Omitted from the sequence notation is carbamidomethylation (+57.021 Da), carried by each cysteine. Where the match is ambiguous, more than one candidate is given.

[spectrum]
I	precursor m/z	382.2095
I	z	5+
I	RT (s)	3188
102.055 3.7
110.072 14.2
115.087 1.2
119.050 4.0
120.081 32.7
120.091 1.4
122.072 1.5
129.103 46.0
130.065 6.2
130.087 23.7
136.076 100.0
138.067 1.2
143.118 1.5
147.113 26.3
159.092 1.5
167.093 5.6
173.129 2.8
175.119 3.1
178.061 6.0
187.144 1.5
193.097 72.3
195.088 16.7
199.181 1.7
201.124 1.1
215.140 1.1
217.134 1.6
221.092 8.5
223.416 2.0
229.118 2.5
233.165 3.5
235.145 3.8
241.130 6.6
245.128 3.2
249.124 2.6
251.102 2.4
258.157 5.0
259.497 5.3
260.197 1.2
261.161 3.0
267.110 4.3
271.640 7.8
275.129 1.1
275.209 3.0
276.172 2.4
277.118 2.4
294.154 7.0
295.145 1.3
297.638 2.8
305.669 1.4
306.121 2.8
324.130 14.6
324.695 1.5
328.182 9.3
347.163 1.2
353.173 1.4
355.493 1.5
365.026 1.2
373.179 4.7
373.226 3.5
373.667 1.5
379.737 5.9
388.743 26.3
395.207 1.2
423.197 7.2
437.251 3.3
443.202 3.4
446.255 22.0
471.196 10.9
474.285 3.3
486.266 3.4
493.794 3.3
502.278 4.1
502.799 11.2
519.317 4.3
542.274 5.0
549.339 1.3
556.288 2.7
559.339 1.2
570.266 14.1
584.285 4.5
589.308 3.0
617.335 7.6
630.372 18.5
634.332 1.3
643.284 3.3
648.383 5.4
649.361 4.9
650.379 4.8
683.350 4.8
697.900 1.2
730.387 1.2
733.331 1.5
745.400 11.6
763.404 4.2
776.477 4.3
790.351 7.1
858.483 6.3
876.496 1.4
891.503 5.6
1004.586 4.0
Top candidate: GYVGHEFILDTRPFKK
Match confidence: 0.99
Mods: none; Precursor error: +0.5 ppm; Share of listed intensity explained: 74%; Protein: Glycine dehydrogenase (decarboxylating), mitochondrial (GLDC, P23378); Location: 857-872; Organism: Homo sapiens; Measured neutral mass: 1906.011 Da; Order not fixed by the main ion series: V3-E6, T11-F14
Assignments: 102.055 imm E | 110.072 imm H | 120.081 imm F | 129.103 y1-H2O | 130.087 y1-NH3 | 136.076 imm Y | 147.113 y1 | 167.093 internal GH-CO | 193.097 a2 | 195.088 internal GH | 201.124 internal LD-CO | 217.134 internal PF-CO | 221.092 b2 | 229.118 internal LD | 233.165 internal FI-CO | 245.128 internal PF | 249.124 internal EF-CO | 258.157 internal TR | 259.497 y6 3+ | 261.161 internal FI | 267.110 internal HE | 275.209 y2 | 276.172 internal FK | 277.118 internal EF | 294.154 internal VGH | 306.121 internal GHE-H2O | 324.130 internal GHE | 373.226 y9 3+ | 379.737 y6-H2O 2+ | 388.743 y6 2+ | 423.197 internal VGHE | 437.251 y7-H2O 2+ | 446.255 y7 2+ | 471.196 internal GHEF | 486.266 internal LDTR | 493.794 y8-H2O 2+ | 502.278 internal TRPF | 502.799 y8 2+ | 559.339 y9 2+ | 617.335 y15 3+ | 643.284 b6 | 776.477 y6 | 790.351 b7 | 891.503 y7 | 1004.586 y8

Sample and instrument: The sample derives from Homo sapiens. Protease used: trypsin. MS/MS fragmentation: HCD.